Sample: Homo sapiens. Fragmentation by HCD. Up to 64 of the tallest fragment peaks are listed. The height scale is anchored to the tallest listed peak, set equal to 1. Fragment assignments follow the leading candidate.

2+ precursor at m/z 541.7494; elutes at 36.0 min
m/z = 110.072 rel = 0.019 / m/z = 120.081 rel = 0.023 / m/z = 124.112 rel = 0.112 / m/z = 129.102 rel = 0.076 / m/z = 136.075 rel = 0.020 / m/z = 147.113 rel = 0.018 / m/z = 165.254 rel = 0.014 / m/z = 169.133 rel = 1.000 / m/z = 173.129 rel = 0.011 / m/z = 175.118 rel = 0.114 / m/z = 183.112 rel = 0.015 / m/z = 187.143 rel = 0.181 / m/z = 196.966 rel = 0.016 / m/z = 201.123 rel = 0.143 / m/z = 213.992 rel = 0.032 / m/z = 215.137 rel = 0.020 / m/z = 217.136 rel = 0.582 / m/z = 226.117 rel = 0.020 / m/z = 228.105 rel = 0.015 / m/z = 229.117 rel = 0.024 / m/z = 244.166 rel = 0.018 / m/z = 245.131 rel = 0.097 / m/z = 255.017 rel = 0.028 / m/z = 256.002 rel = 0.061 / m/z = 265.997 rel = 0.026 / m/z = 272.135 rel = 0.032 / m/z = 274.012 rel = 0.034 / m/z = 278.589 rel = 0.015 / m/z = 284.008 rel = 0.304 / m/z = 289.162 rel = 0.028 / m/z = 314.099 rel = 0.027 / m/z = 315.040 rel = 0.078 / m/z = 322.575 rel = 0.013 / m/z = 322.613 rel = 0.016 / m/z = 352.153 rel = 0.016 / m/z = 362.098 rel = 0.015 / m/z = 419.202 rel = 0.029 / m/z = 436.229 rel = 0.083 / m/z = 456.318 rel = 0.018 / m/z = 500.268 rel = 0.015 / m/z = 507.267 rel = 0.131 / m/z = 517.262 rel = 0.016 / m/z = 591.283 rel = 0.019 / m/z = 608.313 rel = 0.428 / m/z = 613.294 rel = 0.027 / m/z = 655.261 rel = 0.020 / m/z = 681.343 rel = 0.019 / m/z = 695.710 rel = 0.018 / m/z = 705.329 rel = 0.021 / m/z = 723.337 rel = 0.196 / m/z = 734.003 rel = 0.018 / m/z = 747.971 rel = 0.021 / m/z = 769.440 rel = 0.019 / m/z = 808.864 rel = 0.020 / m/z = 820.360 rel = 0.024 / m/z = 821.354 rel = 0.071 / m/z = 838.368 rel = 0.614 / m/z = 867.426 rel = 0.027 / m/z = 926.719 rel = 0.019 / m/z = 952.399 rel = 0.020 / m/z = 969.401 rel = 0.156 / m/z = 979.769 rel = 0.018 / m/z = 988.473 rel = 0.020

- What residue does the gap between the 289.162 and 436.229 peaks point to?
  Gap: 147.067 | Match: phenylalanine (F) | Residue mass: 147.068

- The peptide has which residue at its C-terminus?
  Arginine, written R.

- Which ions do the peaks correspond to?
  m/z 175.118: y_1+
m/z 289.162: y_2+
m/z 436.229: y_3+
m/z 507.267: y_4+
m/z 608.313: y_5+
m/z 723.337: y_6+
m/z 838.368: y_7+
m/z 969.401: y_8+
m/z 245.131: b_2+
m/z 272.135: y_2-NH3+
m/z 419.202: y_3-NH3+
m/z 591.283: y_5-NH3+
m/z 705.329: y_6-H2O+
m/z 820.360: y_7-H2O+
m/z 217.136: a_2+
m/z 362.098: int(MDD)
m/z 120.081: imm(F)

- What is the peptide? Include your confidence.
  1) IMDDTAFNR (99%)

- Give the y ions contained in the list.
  y1, y2, y3, y4, y5, y6, y7 and y8.